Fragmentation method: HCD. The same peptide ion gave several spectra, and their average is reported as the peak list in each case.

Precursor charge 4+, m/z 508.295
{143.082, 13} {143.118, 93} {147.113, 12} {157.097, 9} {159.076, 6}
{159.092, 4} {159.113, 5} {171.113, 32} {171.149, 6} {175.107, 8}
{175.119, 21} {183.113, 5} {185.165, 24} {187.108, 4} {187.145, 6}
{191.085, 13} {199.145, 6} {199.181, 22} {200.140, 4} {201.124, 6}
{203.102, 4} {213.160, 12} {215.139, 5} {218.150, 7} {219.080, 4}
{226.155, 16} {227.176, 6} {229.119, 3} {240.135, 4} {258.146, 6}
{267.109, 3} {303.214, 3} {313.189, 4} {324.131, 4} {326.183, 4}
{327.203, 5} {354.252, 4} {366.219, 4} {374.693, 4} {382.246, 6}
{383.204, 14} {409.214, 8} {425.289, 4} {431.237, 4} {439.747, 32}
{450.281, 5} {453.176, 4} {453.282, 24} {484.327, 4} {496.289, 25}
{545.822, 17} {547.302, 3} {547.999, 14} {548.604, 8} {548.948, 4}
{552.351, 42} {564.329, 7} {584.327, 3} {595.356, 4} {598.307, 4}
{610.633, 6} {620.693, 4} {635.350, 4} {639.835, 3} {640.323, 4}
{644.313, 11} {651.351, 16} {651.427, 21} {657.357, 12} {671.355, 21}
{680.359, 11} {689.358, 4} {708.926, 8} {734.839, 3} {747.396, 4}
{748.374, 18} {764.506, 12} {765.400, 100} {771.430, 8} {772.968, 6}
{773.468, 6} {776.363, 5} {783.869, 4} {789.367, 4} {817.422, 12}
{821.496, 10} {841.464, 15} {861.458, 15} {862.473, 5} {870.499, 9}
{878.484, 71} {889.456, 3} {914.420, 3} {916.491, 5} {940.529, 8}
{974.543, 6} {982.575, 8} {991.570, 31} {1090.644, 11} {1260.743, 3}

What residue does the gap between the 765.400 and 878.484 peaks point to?
The two peaks differ by 113.084; this matches leucine or isoleucine (L/I), residue mass 113.084.

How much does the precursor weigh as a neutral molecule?
It is 2029.151 Da, since (m/z − 1.00728) × 4 gives that value.

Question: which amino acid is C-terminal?
Arginine, i.e. R.

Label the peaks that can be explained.
175.119: y1+ +R, 303.214: y2+ +K, 450.281: y3+ +F, 564.329: y4+ +N, 326.183: y5++ +S, 765.400: y6+ +N, 383.204: y6++, 878.484: y7+ +I, 439.747: y7++, 991.570: y8+ +I, 496.289: y8++, 1090.644: y9+ +V, 545.822: y9++, 595.356: y10++ +V, 1260.743: y11+ +A, 708.926: y13++ +GV, 772.968: y14++ +K, 821.496: y15++ +P, 547.999: y15+++, 620.693: y17+++ +SM, 171.113: b2+ +AV, 258.146: b3+ +S, 671.355: b7+, 841.464: b9+ +VA, 940.529: b10+ +V, 547.302: y4-NH3+, 747.396: y6-H2O+, 748.374: y6-NH3+, 374.693: y6-NH3++, 861.458: y7-NH3+, 431.237: y7-NH3++, 974.543: y8-NH3+, 240.135: b3-H2O+, 143.118: a2+, 157.097: int. GV, 159.113: int. VS-CO, 171.149: int. VV-CO, 185.165: int. VI-CO, 187.108: int. VS, 191.085: int. SM-CO, 199.145: int. VV, 199.181: int. II-CO, 213.160: int. VI, 219.080: int. SM, 226.155: int. PK, 227.176: int. II, 327.203: int. GVAV, 382.246: int. PKGV, 453.282: int. PKGVA, 552.351: int. PKGVAV, 773.468: y14++ isotope, 862.473: y7-NH3+ isotope

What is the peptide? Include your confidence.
{"AVSMPKGVAVVIINSNFKR": "very strong"}

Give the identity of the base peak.
The ion observed at m/z 765.400 is y6+. It represents the last 6 residues (NSNFKR), charge 1+.

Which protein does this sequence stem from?
Galactokinase (galK, P0A6T3), residues 198 to 216.

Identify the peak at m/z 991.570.
What appears at m/z 991.570 is y8+, namely the last 8 residues (IINSNFKR), charge 1+.

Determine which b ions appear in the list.
b2, b3, b7, b9 and b10.